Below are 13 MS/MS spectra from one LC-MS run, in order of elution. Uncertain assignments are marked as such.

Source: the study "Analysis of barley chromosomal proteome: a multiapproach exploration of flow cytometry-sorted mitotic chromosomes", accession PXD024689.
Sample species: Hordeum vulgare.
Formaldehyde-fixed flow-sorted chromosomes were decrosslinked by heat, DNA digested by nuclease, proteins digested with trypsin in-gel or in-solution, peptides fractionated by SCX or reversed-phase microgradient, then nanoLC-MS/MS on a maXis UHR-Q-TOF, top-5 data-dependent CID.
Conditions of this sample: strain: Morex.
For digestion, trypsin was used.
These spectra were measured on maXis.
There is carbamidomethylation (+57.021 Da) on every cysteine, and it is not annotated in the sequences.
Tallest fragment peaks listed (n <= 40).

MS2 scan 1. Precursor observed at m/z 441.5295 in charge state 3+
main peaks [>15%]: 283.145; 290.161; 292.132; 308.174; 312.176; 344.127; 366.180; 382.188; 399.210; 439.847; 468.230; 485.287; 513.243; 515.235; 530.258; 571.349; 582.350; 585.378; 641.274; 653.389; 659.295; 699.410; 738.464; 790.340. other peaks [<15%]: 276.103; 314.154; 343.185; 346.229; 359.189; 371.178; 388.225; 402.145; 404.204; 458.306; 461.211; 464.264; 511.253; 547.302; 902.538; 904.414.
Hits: {"GSGMSIMEMSHR": "very likely"}
Mass error: +6.8 ppm
Taxon: Hordeum vulgare
Observed mass: 1321.567 Da
Order taken from the database: G1-I6, H11-R12
Ions assigned:
mz,ion
276.103,int. SGM
312.176,y2
382.188,y3-NH3
399.210,y3
402.145,b5-H2O
461.211,int. SIME
515.235,b6-H2O
530.258,y4
641.274,y5-H2O
659.295,y5
790.340,y6

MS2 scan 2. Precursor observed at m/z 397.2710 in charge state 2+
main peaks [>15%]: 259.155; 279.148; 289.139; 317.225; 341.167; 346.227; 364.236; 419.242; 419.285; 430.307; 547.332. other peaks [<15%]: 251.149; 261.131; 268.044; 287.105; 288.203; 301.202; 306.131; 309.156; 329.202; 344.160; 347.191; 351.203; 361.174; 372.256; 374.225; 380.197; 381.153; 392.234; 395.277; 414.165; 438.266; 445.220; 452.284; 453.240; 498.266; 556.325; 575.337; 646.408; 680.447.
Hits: {"LLHLLGK": "long shot", "LIHLIGK": "long shot"}
I/L variants: identical fragment masses.
Observed mass: 792.527 Da
Ions assigned (first sequence):
mz,ion
317.225,y3
346.227,b3-H2O
364.236,b3
430.307,y4
680.447,y6

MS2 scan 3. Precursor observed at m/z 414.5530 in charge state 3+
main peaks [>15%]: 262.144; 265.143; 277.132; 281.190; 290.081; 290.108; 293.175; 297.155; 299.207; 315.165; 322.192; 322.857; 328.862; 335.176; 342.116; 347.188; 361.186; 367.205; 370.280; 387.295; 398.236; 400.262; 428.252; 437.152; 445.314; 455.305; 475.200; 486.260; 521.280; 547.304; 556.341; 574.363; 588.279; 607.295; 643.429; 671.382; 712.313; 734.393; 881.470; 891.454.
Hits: {"FVNFCEGKLK": "very likely"}
Mass error: +7.8 ppm
Observed mass: 1240.637 Da
Order taken from the database: F1-N3, G7-K10
Ions assigned:
mz,ion
361.186,b3
428.252,int. EGKL
437.152,int. FCE
445.314,y4
475.200,int. CEGK
556.341,y5-H2O
574.363,y5
734.393,y6
881.470,y7

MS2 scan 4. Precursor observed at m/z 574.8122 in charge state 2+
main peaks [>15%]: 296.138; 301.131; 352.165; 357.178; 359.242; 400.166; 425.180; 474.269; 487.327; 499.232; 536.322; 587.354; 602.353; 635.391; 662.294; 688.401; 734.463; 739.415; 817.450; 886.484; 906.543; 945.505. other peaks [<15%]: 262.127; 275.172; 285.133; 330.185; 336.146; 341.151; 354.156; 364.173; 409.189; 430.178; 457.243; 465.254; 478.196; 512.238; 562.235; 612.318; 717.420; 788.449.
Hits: {"VYFHDVLAGK": "near certain"}
Mass error: +6.3 ppm
Taxon: Hordeum vulgare
Observed mass: 1147.610 Da
Order taken from the database: V1-Y2, V6-L7, A8-K10
Ions assigned:
mz,ion
275.172,y3
487.327,y5
602.353,y6
662.294,b5
739.415,y7
886.484,y8

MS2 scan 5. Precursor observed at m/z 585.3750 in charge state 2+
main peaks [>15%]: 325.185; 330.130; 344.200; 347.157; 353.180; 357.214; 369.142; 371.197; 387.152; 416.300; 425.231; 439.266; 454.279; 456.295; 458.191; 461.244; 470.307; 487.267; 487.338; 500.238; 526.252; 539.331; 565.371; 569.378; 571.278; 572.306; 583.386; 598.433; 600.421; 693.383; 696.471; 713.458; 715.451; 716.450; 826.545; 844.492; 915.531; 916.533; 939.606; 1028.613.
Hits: {"MVLLDKLLPK": "very likely"}
Mass error: +8.6 ppm
Observed mass: 1168.735 Da
Order taken from the database: M1-V2, K6-K10
Ions assigned:
mz,ion
344.200,b3
439.266,b4-H2O
470.307,y8²⁺
572.306,b5
598.433,y5
713.458,y6
826.545,y7
939.606,y8

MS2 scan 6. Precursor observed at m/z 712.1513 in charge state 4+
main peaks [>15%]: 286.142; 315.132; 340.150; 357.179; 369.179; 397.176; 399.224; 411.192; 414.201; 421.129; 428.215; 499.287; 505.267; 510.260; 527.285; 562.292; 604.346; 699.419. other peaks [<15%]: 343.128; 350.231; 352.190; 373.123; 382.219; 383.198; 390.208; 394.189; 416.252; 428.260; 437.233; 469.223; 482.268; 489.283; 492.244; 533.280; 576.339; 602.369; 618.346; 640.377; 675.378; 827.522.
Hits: {"LQDAVLYLDIVHANAPEGVKPLVGSAR": "very likely"}
Mass error: +9.2 ppm
Taxon: Hordeum vulgare
Observed mass: 2844.576 Da
Order taken from the database: L1-D3, Y7-V19, G24-R27
Ions assigned:
mz,ion
286.142,int. DAV
315.132,int. QDA
340.150,b3-NH3
357.179,b3
383.198,int. PEGV
390.208,y4
394.189,int. HANA
399.224,int. DAVL
411.192,b4-NH3
414.201,int. QDAV
428.215,b4
489.283,y5
499.287,a5
505.267,int. LYLD
510.260,b5-NH3
527.285,b5
602.369,y6
640.377,b6
699.419,y7
827.522,y8

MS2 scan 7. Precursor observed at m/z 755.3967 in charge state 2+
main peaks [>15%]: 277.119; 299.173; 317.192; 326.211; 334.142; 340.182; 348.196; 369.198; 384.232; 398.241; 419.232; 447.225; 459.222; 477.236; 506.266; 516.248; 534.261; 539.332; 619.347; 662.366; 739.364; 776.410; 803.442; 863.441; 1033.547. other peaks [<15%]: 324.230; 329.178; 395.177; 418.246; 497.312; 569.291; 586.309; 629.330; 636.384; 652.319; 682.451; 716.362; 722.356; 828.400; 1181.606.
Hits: {"SIFEGLSNPFTAAR": "near certain"}
Mass error: +10.9 ppm
Observed mass: 1508.779 Da
Order taken from the database: S1-F3, P9-F10, A12-R14
Ions assigned:
mz,ion
277.119,int. FE
317.192,y3
334.142,int. FEG
348.196,b3
418.246,y4
447.225,int. IFEG
459.222,b4-H2O
477.236,b4
506.266,a5
516.248,b5-H2O
534.261,b5
629.330,b6-H2O
662.366,y6
716.362,b7-H2O
776.410,y7
863.441,y8
1033.547,y10

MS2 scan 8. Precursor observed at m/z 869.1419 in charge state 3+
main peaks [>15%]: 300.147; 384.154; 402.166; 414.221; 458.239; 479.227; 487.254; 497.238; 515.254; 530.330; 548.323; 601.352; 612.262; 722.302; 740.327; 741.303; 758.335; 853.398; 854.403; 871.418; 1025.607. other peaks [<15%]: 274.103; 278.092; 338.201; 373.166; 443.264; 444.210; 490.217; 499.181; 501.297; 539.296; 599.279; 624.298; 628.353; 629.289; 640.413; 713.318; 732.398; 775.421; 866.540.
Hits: {"GAGSELNEIPNQTLRPVALDLIER": "very likely"}
Mass error: +6.4 ppm
Observed mass: 2604.404 Da
Order taken from the database: G1-E5, P10-R15, P16-D20, L21-R24
Ions assigned:
mz,ion
274.103,int. GSE
384.154,b5-H2O
402.166,b5
444.210,int. SELN
487.254,a6
497.238,b6-H2O
515.254,b6
530.330,y4
612.262,b7-NH3
629.289,b7
740.327,b8-H2O
741.303,b8-NH3
758.335,b8
853.398,b9-H2O
854.403,b9-NH3
871.418,b9
1025.607,y9

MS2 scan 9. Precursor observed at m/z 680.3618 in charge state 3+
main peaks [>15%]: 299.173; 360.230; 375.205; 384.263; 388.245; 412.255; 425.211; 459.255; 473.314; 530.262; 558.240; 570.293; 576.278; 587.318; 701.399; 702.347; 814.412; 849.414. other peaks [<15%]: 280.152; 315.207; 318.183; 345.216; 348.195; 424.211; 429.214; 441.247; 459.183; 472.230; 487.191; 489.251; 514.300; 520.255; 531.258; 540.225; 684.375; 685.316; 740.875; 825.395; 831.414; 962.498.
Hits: {"LANIFSTEFVIETADGRR": "toss-up"}
Observed mass: 2038.064 Da
Ions assigned:
mz,ion
299.173,b3
384.263,a4
388.245,y3
412.255,b4
740.875,y13²⁺
814.412,y14²⁺

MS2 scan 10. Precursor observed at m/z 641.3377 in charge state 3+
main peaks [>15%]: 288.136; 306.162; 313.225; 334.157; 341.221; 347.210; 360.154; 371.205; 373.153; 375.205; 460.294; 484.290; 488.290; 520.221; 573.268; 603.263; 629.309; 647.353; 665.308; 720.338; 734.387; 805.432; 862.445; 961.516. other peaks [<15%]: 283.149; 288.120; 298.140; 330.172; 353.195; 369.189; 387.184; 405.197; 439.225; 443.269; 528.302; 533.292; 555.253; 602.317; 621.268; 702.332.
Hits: {"GGLIFWADTVGASYIHSK": "near certain"}
Mass error: +9.3 ppm
Observed mass: 1920.991 Da
Order taken from the database: G1-I4, W6-T9, H16-K18
Ions assigned:
mz,ion
288.120,int. ADT
313.225,a4
341.221,b4
353.195,y3-H2O
371.205,y3
373.153,int. WAD
405.197,int. FWA
460.294,a5
484.290,y4
488.290,b5
520.221,int. FWAD
647.353,y5
734.387,y6
805.432,y7
862.445,y8
961.516,y9

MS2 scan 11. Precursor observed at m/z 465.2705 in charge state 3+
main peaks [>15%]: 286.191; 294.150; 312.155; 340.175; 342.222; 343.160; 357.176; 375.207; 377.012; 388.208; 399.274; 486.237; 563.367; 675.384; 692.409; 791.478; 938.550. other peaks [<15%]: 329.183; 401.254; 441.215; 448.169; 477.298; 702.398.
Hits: {"VENIFVEFLKR": "near certain"}
Mass error: +9.4 ppm
Taxon: Hordeum vulgare
Observed mass: 1392.790 Da
Order taken from the database: V1-N3, F8-R11
Ions assigned:
mz,ion
286.191,y2-NH3
343.160,b3
357.176,int. ENI
399.274,y3-NH3
563.367,y4
675.384,y5-NH3
692.409,y5
791.478,y6
938.550,y7

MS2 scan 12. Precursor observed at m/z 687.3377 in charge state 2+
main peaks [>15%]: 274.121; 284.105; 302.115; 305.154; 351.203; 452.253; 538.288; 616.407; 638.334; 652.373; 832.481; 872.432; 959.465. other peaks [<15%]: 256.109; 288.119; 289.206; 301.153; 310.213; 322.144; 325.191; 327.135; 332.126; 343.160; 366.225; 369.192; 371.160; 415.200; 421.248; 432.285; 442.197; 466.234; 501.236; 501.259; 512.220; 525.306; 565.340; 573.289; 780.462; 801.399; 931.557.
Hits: {"DWLSAYWTGFK": "near certain"}
Mass error: +11.4 ppm
Observed mass: 1372.661 Da
Order taken from the database: D1-W2, G9-K11
Ions assigned:
mz,ion
274.121,a2
284.105,b2-H2O
302.115,b2
322.144,int. SAY
351.203,y3
415.200,b3
452.253,y4
638.334,y5
801.399,y6
872.432,y7
959.465,y8

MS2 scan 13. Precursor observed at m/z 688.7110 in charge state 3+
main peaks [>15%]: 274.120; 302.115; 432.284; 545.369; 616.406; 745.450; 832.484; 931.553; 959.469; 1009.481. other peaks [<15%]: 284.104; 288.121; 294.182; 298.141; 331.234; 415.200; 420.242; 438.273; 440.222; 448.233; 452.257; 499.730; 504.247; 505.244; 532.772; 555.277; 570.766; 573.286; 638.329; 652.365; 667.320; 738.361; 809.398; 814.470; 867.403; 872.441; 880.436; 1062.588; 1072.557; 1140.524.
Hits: {"LNPLVNEFDEIKSISAFK": "toss-up"}
Observed mass: 2063.111 Da
Ions assigned:
mz,ion
294.182,y2
438.273,b4
452.257,y4
652.365,y6